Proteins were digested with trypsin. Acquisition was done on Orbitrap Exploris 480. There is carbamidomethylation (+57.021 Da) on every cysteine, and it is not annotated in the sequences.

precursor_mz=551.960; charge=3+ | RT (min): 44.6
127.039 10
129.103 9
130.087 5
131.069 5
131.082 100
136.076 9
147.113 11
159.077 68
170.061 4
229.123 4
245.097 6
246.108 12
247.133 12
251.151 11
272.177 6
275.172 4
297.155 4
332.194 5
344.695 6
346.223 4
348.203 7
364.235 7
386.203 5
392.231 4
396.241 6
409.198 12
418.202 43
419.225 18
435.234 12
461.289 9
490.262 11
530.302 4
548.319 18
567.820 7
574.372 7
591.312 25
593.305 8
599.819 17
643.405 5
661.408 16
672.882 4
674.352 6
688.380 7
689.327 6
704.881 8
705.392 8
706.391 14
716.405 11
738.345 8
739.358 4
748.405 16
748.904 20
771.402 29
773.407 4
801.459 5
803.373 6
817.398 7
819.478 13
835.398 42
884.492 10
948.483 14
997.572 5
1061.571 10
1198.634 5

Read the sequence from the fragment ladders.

Precursor record: m/z 551.960 | charge 3+ | neutral mass 1652.858 Da.

Here is the y series, read from the C-terminus and starting from water plus a proton (19.018):
y1 147.113: +128.095 = K
y2 275.172: +128.059 = Q
y3 332.194: +57.022 = G
y4 419.225: +87.031 = S
y5 490.262: +71.037 = A
y6 591.312: +101.050 = T
y7 738.345: +147.033 = M(+15.99)
y8 835.398: +97.053 = P
y9 948.483: +113.085 = L/I
y10 1061.571: +113.088 = L/I
y11 1198.634: +137.063 = H
Remainder from the last y ion to MH+: 455.23 = residues left unassigned

b series from the N-terminal end, starting value H+ (1.007):
b2 159.077: +158.070 = perhaps A + S, or G + T (order unknown)
b3 246.108: +87.031 = S
b ion 593.305: +347.197 = residues left unassigned
b ion 706.391: +113.086 = L/I
b ion 819.478: +113.087 = L/I

Joining the ladders at b 246.108 and y 1198.634: 210.13 = perhaps L/I + P (order unknown)

So far the sequence reads <gap 158.070>S<gap 210.13>HLLPM(+15.99)TASGQK, with masses in place of the unread parts. Each L may be isoleucine.

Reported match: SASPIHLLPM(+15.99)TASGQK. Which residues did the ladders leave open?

158.070 Da is SA, whose residues add up to 158.069.
210.13 Da is PI, whose residues add up to 210.137.
Calculated mass 1652.856 Da; observed 1652.858 Da.

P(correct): 99%
What each peak is: 147.11 (y1+), 275.17 (y2+), 332.19 (y3+), 419.23 (y4+), 490.26 (y5+), 591.31 (y6+), 738.35 (y7+), 835.40 (y8+), 418.20 (y8++), 948.48 (y9+), 1061.57 (y10+), 1198.63 (y11+), 599.82 (y11++), 704.88 (y13++), 748.41 (y14++), 159.08 (b2+), 246.11 (b3+), 593.31 (b6+), 297.16 (b6++), 706.39 (b7+), 819.48 (b8+), 129.10 (y1-H2O+), 130.09 (y1-NH3+), 674.35 (y7-CH4SO+), 771.40 (y8-CH4SO+), 817.40 (y8-H2O+), 386.20 (y8-CH4SO++), 409.20 (y8-H2O++), 884.49 (y9-CH4SO+), 997.57 (y10-CH4SO+), 567.82 (y11-CH4SO++), 672.88 (y13-CH4SO++), 716.41 (y14-CH4SO++), 688.38 (b7-H2O+), 344.70 (b7-H2O++), 801.46 (b8-H2O+), 131.08 (a2+), 245.10 (int(PM(+15.99))), 251.15 (int(IH)), 348.20 (int(PIH)), 364.24 (int(IHL)), 435.23 (int(SPIH)), 461.29 (int(PIHL)), 574.37 (int(PIHLL)), 748.90 (y14++ 13C)